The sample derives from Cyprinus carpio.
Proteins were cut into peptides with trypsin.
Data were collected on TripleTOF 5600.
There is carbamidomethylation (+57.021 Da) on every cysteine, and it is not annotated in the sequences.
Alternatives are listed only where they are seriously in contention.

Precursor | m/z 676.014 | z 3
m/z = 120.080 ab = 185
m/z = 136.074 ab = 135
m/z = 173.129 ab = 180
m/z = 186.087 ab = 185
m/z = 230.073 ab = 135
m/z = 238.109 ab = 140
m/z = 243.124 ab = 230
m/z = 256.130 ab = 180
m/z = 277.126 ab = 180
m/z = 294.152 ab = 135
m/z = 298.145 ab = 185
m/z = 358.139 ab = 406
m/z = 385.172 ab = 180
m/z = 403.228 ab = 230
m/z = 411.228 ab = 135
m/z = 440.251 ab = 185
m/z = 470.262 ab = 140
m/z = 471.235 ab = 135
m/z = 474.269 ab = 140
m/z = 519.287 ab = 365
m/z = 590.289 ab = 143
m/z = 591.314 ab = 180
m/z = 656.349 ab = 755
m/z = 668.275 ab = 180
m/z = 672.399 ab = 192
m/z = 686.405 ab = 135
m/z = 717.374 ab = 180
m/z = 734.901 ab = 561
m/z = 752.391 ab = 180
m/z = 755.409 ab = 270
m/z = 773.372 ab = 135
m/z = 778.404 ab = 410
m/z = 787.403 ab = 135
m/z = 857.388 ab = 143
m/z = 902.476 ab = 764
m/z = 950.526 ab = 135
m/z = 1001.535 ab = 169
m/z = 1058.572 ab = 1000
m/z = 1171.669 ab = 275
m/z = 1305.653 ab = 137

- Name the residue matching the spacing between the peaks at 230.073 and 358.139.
  Spacing 128.066 -> glutamine (Q), residue mass 128.059.

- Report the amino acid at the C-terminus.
  That is arginine (R).

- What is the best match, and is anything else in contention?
  DGGQLSPAEIGVFVHGVTSR [very high]

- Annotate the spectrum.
  y5: 519.287
y6 +H: 656.349
y7 +V: 755.409
y8 +F: 902.476
y9 +V: 1001.535
y10 +G: 1058.572
y11 +I: 1171.669
y14²⁺ +PAE: 734.901
y15²⁺ +S: 778.404
b3 +DGG: 230.073
b4 +Q: 358.139
internal-GQ: 186.087
internal-SPA: 256.130
internal-SPAE: 385.172
imm. F: 120.080